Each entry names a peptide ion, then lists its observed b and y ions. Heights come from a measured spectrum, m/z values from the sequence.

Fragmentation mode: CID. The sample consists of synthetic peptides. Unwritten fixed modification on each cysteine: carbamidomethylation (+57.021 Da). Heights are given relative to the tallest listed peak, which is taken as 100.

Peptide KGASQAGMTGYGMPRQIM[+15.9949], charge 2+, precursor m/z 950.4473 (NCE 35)
[279.137, 1] [y2]; [344.193, 1] [b4]; [407.196, 1] [y3]
[445.213, 1] [b10^2]; [472.251, 3] [b5]; [534.752, 1] [y9^2]
[543.289, 7] [b6]; [555.256, 2] [b12^2]; [563.297, 1] [y4]
[585.276, 3] [y10^2]; [600.310, 2] [b7]; [660.350, 29] [y5]
[669.302, 1] [b14^2]; [679.307, 1] [y12^2]; [731.350, 13] [b8]
[747.353, 7] [b15^2]; [791.390, 4] [y6]; [811.382, 6] [b16^2]
[822.371, 3] [y15^2]; [832.398, 9] [b9]; [848.412, 18] [y7]
[867.924, 47] [b17^2]; [886.400, 100] [y17^2]; [889.420, 9] [b10]
[1011.475, 4] [y8]; [1052.483, 11] [b11]; [1068.496, 19] [y9]
[1109.504, 3] [b12]; [1169.544, 20] [y10]; [1240.545, 27] [b13]
[1300.585, 6] [y11]; [1337.598, 1] [b14]; [1357.606, 19] [y12]
[1428.643, 13] [y13]; [1493.699, 3] [b15]; [1556.702, 2] [y14]
[1621.757, 1] [b16]; [1643.734, 2] [y15]; [1714.771, 1] [y16]
[1734.841, 1] [b17]; [1771.792, 2] [y17]

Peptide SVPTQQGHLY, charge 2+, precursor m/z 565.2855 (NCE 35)
[182.081, 1] [y1]; [187.108, 2] [b2]; [284.160, 1] [b3]
[295.165, 1] [y2]; [309.156, 1] [y5^2]; [373.185, 1] [y6^2]
[385.208, 1] [b4]; [418.206, 1] [b8^2]; [423.709, 1] [y7^2]
[432.224, 1] [y3]; [472.235, 100] [y8^2]; [474.749, 1] [b9^2]
[489.246, 1] [y4]; [513.267, 1] [b5]; [521.769, 1] [y9^2]
[617.304, 1] [y5]; [641.325, 1] [b6]; [698.347, 1] [b7]
[745.363, 1] [y6]; [835.406, 1] [b8]; [846.410, 1] [y7]
[943.463, 14] [y8]; [948.490, 1] [b9]; [1042.532, 1] [y9]

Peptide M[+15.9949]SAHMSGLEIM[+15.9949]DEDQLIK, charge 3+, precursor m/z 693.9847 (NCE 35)
[235.075, 2] [b2]; [251.173, 1] [y4^2]; [260.197, 11] [y2]
[331.125, 1] [b6^2]; [359.636, 2] [b7^2]; [373.208, 10] [y6^2]
[373.281, 10] [y3]; [416.178, 5] [b8^2]; [430.722, 1] [y7^2]
[443.171, 2] [b4]; [480.699, 46] [b9^2]; [501.340, 10] [y4]
[504.239, 40] [y8^2]; [537.241, 54] [b10^2]; [560.781, 96] [y9^2]
[574.211, 5] [b5]; [610.759, 75] [b11^2]; [616.366, 26] [y5]
[625.303, 15] [y10^2]; [661.243, 8] [b6]; [668.273, 35] [b12^2]
[681.845, 47] [y11^2]; [710.355, 3] [y12^2]; [718.265, 7] [b7]
[732.794, 21] [b13^2]; [745.409, 27] [y6]; [753.871, 10] [y13^2]
[819.392, 13] [y14^2]; [831.349, 39] [b8]; [860.436, 100] [y7]
[887.921, 6] [y15^2]; [910.879, 85] [b16^2]; [923.440, 1] [y16^2]
[960.391, 81] [b9]; [1007.471, 96] [y8]; [1073.475, 26] [b10]
[1120.555, 23] [y9]; [1220.511, 1] [b11]; [1249.598, 5] [y10]
[1335.538, 1] [b12]; [1362.682, 1] [y11]; [1419.704, 1] [y12]
[1506.736, 1] [y13]; [1579.607, 1] [b14]; [1820.750, 1] [b16]

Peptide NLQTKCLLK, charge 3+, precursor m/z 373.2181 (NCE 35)
[147.113, 30] [y1]; [187.144, 5] [y3^2]; [228.134, 14] [b2]
[260.197, 100] [y2]; [267.159, 3] [y4^2]; [293.171, 5] [b5^2]
[331.207, 16] [y5^2]; [356.193, 48] [b3]; [373.187, 1] [b6^2]
[373.281, 1] [y3]; [381.731, 20] [y6^2]; [429.729, 6] [b7^2]
[445.760, 58] [y7^2]; [457.241, 9] [b4]; [486.271, 11] [b8^2]
[502.302, 40] [y8^2]; [533.312, 15] [y4]; [585.336, 1] [b5]
[661.407, 2] [y5]; [745.366, 1] [b6]; [762.454, 1] [y6]

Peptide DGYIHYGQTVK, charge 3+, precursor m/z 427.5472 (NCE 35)
[147.113, 1] [y1]; [173.056, 3] [b2]; [174.118, 1] [y3^2]
[238.147, 1] [y4^2]; [246.181, 1] [y2]; [266.658, 1] [y5^2]
[293.635, 1] [b5^2]; [336.119, 5] [b3]; [347.229, 3] [y3]
[348.190, 3] [y6^2]; [375.166, 1] [b6^2]; [416.719, 21] [y7^2]
[449.203, 1] [b4]; [467.706, 1] [b8^2]; [473.261, 100] [y8^2]
[475.287, 4] [y4]; [518.230, 1] [b9^2]; [532.309, 1] [y5]
[554.793, 19] [y9^2]; [567.764, 2] [b10^2]; [583.304, 5] [y10^2]
[586.262, 1] [b5]; [695.372, 3] [y6]; [749.325, 1] [b6]
[806.347, 1] [b7]; [832.431, 1] [y7]; [934.405, 1] [b8]
[945.515, 1] [y8]; [1035.453, 1] [b9]

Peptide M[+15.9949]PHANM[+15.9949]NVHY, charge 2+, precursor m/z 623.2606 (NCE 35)
[182.081, 1] [y1]; [245.095, 1] [b2]; [284.121, 1] [b5^2]
[319.140, 4] [y2]; [340.147, 1] [y5^2]; [382.154, 1] [b3]
[414.660, 1] [b7^2]; [418.208, 1] [y3]; [432.687, 1] [y7^2]
[453.191, 1] [b4]; [464.194, 1] [b8^2]; [501.217, 100] [y8^2]
[532.251, 1] [y4]; [532.724, 11] [b9^2]; [549.743, 1] [y9^2]
[567.234, 1] [b5]; [679.287, 1] [y5]; [714.270, 1] [b6]
[793.330, 2] [y6]; [828.313, 1] [b7]; [864.367, 3] [y7]
[927.381, 5] [b8]; [1001.426, 3] [y8]; [1064.440, 1] [b9]
[1098.479, 1] [y9]

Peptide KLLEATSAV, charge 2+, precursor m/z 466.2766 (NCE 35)
[189.123, 10] [y2]; [242.186, 4] [b2]; [276.155, 12] [y3]
[355.270, 14] [b3]; [372.219, 2] [b7^2]; [377.203, 21] [y4]
[407.737, 32] [b8^2]; [448.240, 33] [y5]; [484.313, 21] [b4]
[555.350, 27] [b5]; [577.283, 14] [y6]; [656.398, 31] [b6]
[690.367, 5] [y7]; [743.430, 20] [b7]; [803.451, 1] [y8]
[814.467, 100] [b8]

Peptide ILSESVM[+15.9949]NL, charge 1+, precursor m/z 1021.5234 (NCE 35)
[393.180, 38] [y3]; [443.250, 5] [b4]; [492.249, 14] [y4]
[530.282, 1] [b5]; [579.281, 27] [y5]; [629.350, 47] [b6]
[708.323, 22] [y6]; [776.386, 37] [b7]; [795.355, 100] [y7]
[890.429, 76] [b8]; [908.439, 12] [y8]

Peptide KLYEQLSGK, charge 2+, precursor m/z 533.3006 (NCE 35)
[204.134, 4] [y2]; [242.186, 7] [b2]; [267.650, 1] [b4^2]
[291.166, 11] [y3]; [331.179, 1] [y6^2]; [388.221, 4] [b6^2]
[404.250, 6] [y4]; [405.250, 4] [b3]; [412.711, 1] [y7^2]
[460.248, 1] [b8^2]; [469.253, 2] [y8^2]; [661.352, 18] [y6]
[662.351, 6] [b5]; [775.435, 7] [b6]; [824.415, 100] [y7]
[862.467, 7] [b7]; [919.488, 8] [b8]; [937.499, 74] [y8]

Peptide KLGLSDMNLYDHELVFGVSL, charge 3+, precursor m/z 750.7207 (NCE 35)
[219.134, 3] [y2]; [242.186, 1] [b2]; [250.166, 1] [b5^2]
[299.208, 1] [b3]; [318.202, 1] [y3]; [373.199, 1] [b7^2]
[375.224, 1] [y4]; [412.292, 1] [b4]; [430.221, 1] [b8^2]
[499.324, 1] [b5]; [500.777, 1] [y9^2]; [522.292, 4] [y5]
[558.290, 1] [y10^2]; [568.294, 1] [b10^2]; [614.351, 1] [b6]
[621.361, 1] [y6]; [625.808, 1] [b11^2]; [639.822, 1] [y11^2]
[694.337, 1] [b12^2]; [696.364, 1] [y12^2]; [734.445, 1] [y7]
[745.391, 1] [b7]; [753.385, 1] [y13^2]; [758.859, 1] [b13^2]
[815.401, 3] [b14^2]; [818.906, 1] [y14^2]; [859.434, 1] [b8]
[863.487, 1] [y8]; [864.935, 11] [b15^2]; [876.419, 1] [y15^2]
[938.469, 15] [b16^2]; [966.980, 17] [b17^2]; [972.518, 1] [b9]
[976.477, 1] [y17^2]; [1000.546, 1] [y9]; [1004.988, 1] [y18^2]
[1016.514, 100] [b18^2]; [1060.030, 3] [b19^2]; [1061.530, 1] [y19^2]
[1115.573, 1] [y10]; [1135.582, 1] [b10]; [1250.609, 1] [b11]
[1278.636, 1] [y11]; [1387.667, 1] [b12]; [1516.710, 1] [b13]
[1728.863, 1] [b15]

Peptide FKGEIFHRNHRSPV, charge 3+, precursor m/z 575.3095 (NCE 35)
[215.139, 1] [y2]; [276.171, 6] [b2]; [288.163, 1] [b5^2]
[298.169, 1] [y5^2]; [302.171, 7] [y3]; [333.192, 1] [b3]
[355.191, 1] [y6^2]; [430.227, 1] [b7^2]; [433.241, 2] [y7^2]
[458.272, 12] [y4]; [462.235, 3] [b4]; [508.277, 5] [b8^2]
[565.299, 1] [b9^2]; [595.331, 1] [y5]; [631.847, 7] [y10^2]
[696.368, 3] [y11^2]; [709.374, 1] [y6]; [711.879, 1] [b11^2]
[722.387, 1] [b6]; [724.879, 100] [y12^2]; [788.926, 4] [y13^2]
[803.921, 2] [b13^2]; [1002.534, 1] [y8]; [1266.649, 1] [b10]

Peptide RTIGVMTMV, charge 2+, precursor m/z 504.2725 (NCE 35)
[249.127, 26] [y2]; [258.156, 3] [b2]; [329.689, 1] [b6^2]
[350.174, 20] [y3]; [371.240, 31] [b3]; [380.213, 21] [b7^2]
[428.262, 15] [b4]; [445.733, 100] [b8^2]; [481.215, 92] [y4]
[527.330, 98] [b5]; [580.283, 1] [y5]; [637.305, 3] [y6]
[658.370, 39] [b6]; [750.389, 4] [y7]; [759.418, 75] [b7]
[851.437, 1] [y8]; [890.459, 47] [b8]

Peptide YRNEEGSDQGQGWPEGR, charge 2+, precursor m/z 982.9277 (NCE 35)
[320.172, 2] [b2]; [361.183, 1] [y3]; [434.215, 2] [b3]
[458.236, 7] [y4]; [507.741, 1] [y9^2]; [540.223, 1] [b9^2]
[563.257, 7] [b4]; [565.255, 1] [y10^2]; [568.734, 1] [b10^2]
[608.771, 1] [y11^2]; [632.763, 1] [b11^2]; [637.281, 1] [y12^2]
[644.315, 3] [y5]; [661.274, 1] [b12^2]; [692.300, 12] [b5]
[701.337, 6] [y6]; [749.321, 1] [b6]; [754.313, 1] [b13^2]
[766.324, 1] [y14^2]; [802.840, 1] [b14^2]; [829.395, 2] [y7]
[836.353, 2] [b7]; [867.361, 1] [b15^2]; [886.417, 6] [y8]
[901.396, 1] [y16^2]; [951.380, 100] [b8]; [1014.475, 67] [y9]
[1079.439, 3] [b9]; [1129.502, 3] [y10]; [1136.460, 2] [b10]
[1216.534, 2] [y11]; [1264.519, 4] [b11]; [1273.556, 22] [y12]
[1321.540, 4] [b12]; [1402.598, 7] [y13]; [1507.620, 11] [b13]
[1531.641, 2] [y14]; [1604.672, 1] [b14]; [1645.684, 4] [y15]
[1733.715, 12] [b15]; [1790.736, 2] [b16]

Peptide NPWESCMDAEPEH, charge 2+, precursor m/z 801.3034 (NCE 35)
[285.119, 2] [y2]; [349.143, 1] [y6^2]; [382.172, 80] [y3]
[398.182, 21] [b3]; [414.663, 1] [y7^2]; [511.215, 18] [y4]
[527.225, 25] [b4]; [538.195, 2] [y9^2]; [582.252, 26] [y5]
[602.716, 1] [y10^2]; [614.257, 6] [b5]; [695.756, 43] [y11^2]
[697.279, 25] [y6]; [744.282, 61] [y12^2]; [774.288, 22] [b6]
[828.319, 19] [y7]; [905.328, 6] [b7]; [988.350, 24] [y8]
[1020.355, 19] [b8]; [1075.382, 100] [y9]; [1091.392, 15] [b9]
[1204.425, 50] [y10]; [1220.435, 58] [b10]; [1317.487, 1] [b11]
[1390.504, 12] [y11]; [1446.530, 6] [b12]